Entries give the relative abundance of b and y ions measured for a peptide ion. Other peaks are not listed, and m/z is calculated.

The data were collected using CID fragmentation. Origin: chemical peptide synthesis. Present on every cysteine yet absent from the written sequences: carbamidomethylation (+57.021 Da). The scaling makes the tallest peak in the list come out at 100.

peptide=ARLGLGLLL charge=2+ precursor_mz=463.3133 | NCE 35
132.102, int 1 y1
228.146, int 2 b2
245.186, int 22 y2
341.230, int 9 b3
358.270, int 1 y3
398.251, int 100 b4
415.292, int 3 y4
511.335, int 5 b5
568.357, int 2 b6
681.441, int 43 b7
698.481, int 4 y7
794.525, int 36 b8

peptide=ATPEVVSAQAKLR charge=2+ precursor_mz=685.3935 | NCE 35
288.203, int 1 y2
399.187, int 2 b4
416.298, int 2 y3
486.303, int 6 y9++
487.335, int 4 y4
498.256, int 2 b5
550.825, int 1 y10++
597.324, int 4 b6
598.338, int 2 b12++
599.351, int 100 y11++
615.394, int 5 y5
649.875, int 9 y12++
755.393, int 2 b8
773.463, int 17 y7
872.531, int 20 y8
954.489, int 1 b10
971.600, int 7 y9
1100.642, int 1 y10
1195.668, int 1 b12
1197.695, int 4 y11

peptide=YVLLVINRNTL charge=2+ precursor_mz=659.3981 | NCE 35
233.150, int 4 y2
263.139, int 13 b2
347.193, int 4 y3
376.223, int 20 b3
415.248, int 1 y7++
471.790, int 3 y8++
486.305, int 6 b8++
489.307, int 22 b4
503.294, int 10 y4
528.332, int 19 y9++
543.327, int 13 b9++
577.866, int 10 y10++
588.376, int 49 b5
593.851, int 100 b10++
617.337, int 28 y5
701.460, int 18 b6
730.421, int 67 y6
815.503, int 8 b7
829.489, int 46 y7
942.573, int 19 y8
971.604, int 18 b8
1055.657, int 15 y9
1085.647, int 13 b9
1186.694, int 1 b10

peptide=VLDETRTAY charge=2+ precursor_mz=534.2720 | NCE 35
182.081, int 20 y1
213.160, int 25 b2
253.118, int 5 y2
328.187, int 9 b3
354.166, int 3 y3
357.693, int 1 b6++
408.217, int 3 b7++
428.196, int 2 y7++
443.735, int 31 b8++
457.229, int 7 b4
484.738, int 6 y8++
510.267, int 9 y4
558.277, int 3 b5
611.315, int 18 y5
714.378, int 10 b6
740.357, int 14 y6
815.426, int 8 b7
855.384, int 100 y7
886.463, int 56 b8
968.468, int 4 y8

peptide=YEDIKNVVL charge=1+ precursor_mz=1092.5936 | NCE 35
408.140, int 14 b3
521.224, int 11 b4
572.377, int 7 y5
649.319, int 8 b5
685.461, int 9 y6
763.362, int 14 b6
800.488, int 6 y7
862.430, int 86 b7
961.499, int 100 b8

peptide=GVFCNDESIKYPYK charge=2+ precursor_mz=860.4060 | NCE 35
304.166, int 2 b3
310.176, int 5 y2
407.229, int 47 y3
464.196, int 1 b4
570.292, int 48 y4
571.790, int 11 y9++
628.812, int 2 y10++
693.266, int 7 b6
698.387, int 29 y5
708.827, int 29 y11++
782.361, int 100 y12++
787.353, int 3 b13++
811.471, int 11 y6
822.309, int 3 b7
831.895, int 4 y13++
898.503, int 18 y7
909.341, int 3 b8
1022.425, int 12 b9
1027.546, int 23 y8
1142.573, int 11 y9
1150.520, int 7 b10
1256.616, int 20 y10
1313.583, int 57 b11
1410.636, int 2 b12
1416.646, int 9 y11
1563.715, int 3 y12
1573.699, int 6 b13

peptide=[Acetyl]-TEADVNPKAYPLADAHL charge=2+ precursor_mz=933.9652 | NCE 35
269.161, int 5 y2
273.108, int 1 b2
340.198, int 21 y3
344.145, int 11 b3
450.235, int 1 y8++
455.225, int 10 y4
459.172, int 44 b4
484.738, int 3 b9++
526.262, int 15 y5
549.801, int 7 y10++
558.241, int 23 b5
566.269, int 2 b10++
598.327, int 17 y11++
614.796, int 2 b11++
639.346, int 8 y6
655.349, int 17 y12++
671.338, int 6 b12++
672.284, int 10 b6
704.883, int 46 y13++
706.856, int 5 b13++
736.399, int 82 y7
762.396, int 8 y14++
764.370, int 4 b14++
769.336, int 11 b7
797.915, int 28 y15++
799.888, int 4 b15++
862.436, int 13 y16++
868.418, int 93 b16++
897.431, int 5 b8
899.462, int 56 y8
968.468, int 24 b9
970.499, int 30 y9
1098.594, int 9 y10
1131.532, int 51 b10
1195.647, int 100 y11
1309.690, int 34 y12
1341.668, int 6 b12
1408.758, int 5 y13
1412.706, int 5 b13
1523.785, int 3 y14
1527.733, int 35 b14
1594.822, int 1 y15
1598.770, int 29 b15